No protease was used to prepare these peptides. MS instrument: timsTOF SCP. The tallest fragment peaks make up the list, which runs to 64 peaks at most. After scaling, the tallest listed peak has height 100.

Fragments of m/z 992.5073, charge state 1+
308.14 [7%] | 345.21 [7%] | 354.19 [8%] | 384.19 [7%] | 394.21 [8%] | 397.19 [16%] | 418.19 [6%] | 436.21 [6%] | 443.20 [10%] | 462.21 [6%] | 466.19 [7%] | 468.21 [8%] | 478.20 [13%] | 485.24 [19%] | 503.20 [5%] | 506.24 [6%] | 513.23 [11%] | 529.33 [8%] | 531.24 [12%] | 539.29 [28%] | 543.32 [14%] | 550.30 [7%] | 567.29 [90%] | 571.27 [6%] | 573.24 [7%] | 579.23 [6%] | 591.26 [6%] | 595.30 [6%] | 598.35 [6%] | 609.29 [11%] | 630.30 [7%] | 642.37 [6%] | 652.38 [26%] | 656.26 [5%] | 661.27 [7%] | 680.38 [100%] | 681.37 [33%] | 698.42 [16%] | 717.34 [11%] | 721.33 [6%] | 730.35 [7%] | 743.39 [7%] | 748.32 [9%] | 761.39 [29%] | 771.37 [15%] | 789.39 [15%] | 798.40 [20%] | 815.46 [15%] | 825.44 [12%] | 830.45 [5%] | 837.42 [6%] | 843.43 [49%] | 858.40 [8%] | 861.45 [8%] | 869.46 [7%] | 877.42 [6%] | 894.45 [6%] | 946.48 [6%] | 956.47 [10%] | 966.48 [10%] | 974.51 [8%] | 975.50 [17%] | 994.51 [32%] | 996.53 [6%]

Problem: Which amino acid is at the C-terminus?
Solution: Methionine, i.e. M.

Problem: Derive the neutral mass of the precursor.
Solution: 991.500 Da, from (m/z − 1.00728) × 1.

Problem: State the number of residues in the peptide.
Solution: Peptide length = 9 residues.

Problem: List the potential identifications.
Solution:
- HGTTGILYM, near certain

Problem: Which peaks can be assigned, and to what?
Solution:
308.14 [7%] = unknown | 345.21 [7%] = unknown | 354.19 [8%] = unknown | 384.19 [7%] = unknown | 394.21 [8%] = unknown | 397.19 [16%] = b4 | 418.19 [6%] = unknown | 436.21 [6%] = b5-H2O | 443.20 [10%] = unknown | 462.21 [6%] = unknown | 466.19 [7%] = unknown | 468.21 [8%] = unknown | 478.20 [13%] = unknown | 485.24 [19%] = unknown | 503.20 [5%] = unknown | 506.24 [6%] = unknown | 513.23 [11%] = unknown | 529.33 [8%] = unknown | 531.24 [12%] = unknown | 539.29 [28%] = y4 | 543.32 [14%] = unknown | 550.30 [7%] = unknown | 567.29 [90%] = b6 | 571.27 [6%] = unknown | 573.24 [7%] = unknown | 579.23 [6%] = unknown | 591.26 [6%] = unknown | 595.30 [6%] = unknown | 598.35 [6%] = unknown | 609.29 [11%] = unknown | 630.30 [7%] = unknown | 642.37 [6%] = unknown | 652.38 [26%] = a7 | 656.26 [5%] = unknown | 661.27 [7%] = unknown | 680.38 [100%] = b7 | 681.37 [33%] = b7 isotope | 698.42 [16%] = unknown | 717.34 [11%] = unknown | 721.33 [6%] = unknown | 730.35 [7%] = unknown | 743.39 [7%] = unknown | 748.32 [9%] = unknown | 761.39 [29%] = unknown | 771.37 [15%] = unknown | 789.39 [15%] = unknown | 798.40 [20%] = y7 | 815.46 [15%] = a8 | 825.44 [12%] = b8-H2O | 830.45 [5%] = unknown | 837.42 [6%] = y8-H2O | 843.43 [49%] = b8 | 858.40 [8%] = unknown | 861.45 [8%] = unknown | 869.46 [7%] = unknown | 877.42 [6%] = unknown | 894.45 [6%] = unknown | 946.48 [6%] = unknown | 956.47 [10%] = unknown | 966.48 [10%] = unknown | 974.51 [8%] = precursor-H2O | 975.50 [17%] = precursor-NH3 | 994.51 [32%] = unknown | 996.53 [6%] = unknown

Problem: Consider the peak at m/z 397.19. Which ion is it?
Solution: The ion observed at m/z 397.19 is b4. It represents the first 4 residues (HGTT), charge 1+.